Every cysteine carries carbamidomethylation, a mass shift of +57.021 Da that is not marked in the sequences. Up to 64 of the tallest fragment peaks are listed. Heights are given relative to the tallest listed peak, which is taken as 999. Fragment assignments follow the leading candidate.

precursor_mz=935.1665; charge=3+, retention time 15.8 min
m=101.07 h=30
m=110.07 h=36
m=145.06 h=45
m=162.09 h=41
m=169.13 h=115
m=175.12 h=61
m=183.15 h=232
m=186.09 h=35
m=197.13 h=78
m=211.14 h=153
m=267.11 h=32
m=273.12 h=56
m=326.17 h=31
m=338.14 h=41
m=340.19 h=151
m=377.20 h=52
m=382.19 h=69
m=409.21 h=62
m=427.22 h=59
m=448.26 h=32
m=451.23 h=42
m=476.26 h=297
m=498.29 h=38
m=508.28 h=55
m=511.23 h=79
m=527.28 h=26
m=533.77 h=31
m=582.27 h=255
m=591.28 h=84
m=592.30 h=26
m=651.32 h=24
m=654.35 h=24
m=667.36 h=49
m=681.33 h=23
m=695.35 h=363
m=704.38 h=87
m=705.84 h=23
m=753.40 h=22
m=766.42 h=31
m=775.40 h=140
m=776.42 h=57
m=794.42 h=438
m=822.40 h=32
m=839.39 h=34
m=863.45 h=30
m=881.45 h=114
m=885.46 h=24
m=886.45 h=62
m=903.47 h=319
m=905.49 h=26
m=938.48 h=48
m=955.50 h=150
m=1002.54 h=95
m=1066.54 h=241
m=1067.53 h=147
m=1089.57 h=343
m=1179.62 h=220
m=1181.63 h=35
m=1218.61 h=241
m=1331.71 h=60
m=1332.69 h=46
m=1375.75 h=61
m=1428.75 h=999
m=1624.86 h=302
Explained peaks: 175.12 (y1), 377.20 (y3), 476.26 (y4), 704.38 (y6), 775.40 (y7), 903.47 (y8), 1002.54 (y9), 1089.57 (y10), 1218.61 (y11), 1331.71 (y12), 1428.75 (y13), 1624.86 (y15), 382.19 (b3), 511.23 (b4), 582.27 (b5), 695.35 (b6), 794.42 (b7), 881.45 (b8), 938.48 (b9), 1066.54 (b10), 533.77 (b10 2+), 1179.62 (b11), 1375.75 (b13), 885.46 (y8-H2O), 886.45 (y8-NH3), 776.42 (b7-H2O), 863.45 (b8-H2O), 667.36 (a6), 766.42 (a7), 145.06 (internal SG), 169.13 (internal PV-CO), 183.15 (internal IP-CO), 186.09 (internal GQ), 197.13 (internal PV), 211.14 (internal IP), 267.11 (internal HE), 273.12 (internal SGQ), 340.19 (internal PLE), 427.22 (internal PLES), 451.23 (internal LHEA), 101.07 (Q immonium), 110.07 (H immonium)
Best candidate: MLHEALVSGQIPVPLESVQALDVAMR 99%
PTMs: none | Chemical formula: C123H207N33O37S2 | Theoretical neutral mass: 2802.4772 Da | Bonds covered: 20 of 25 | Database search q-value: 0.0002

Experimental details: Protease used: trypsin. Instrument | Orbitrap Fusion Lumos.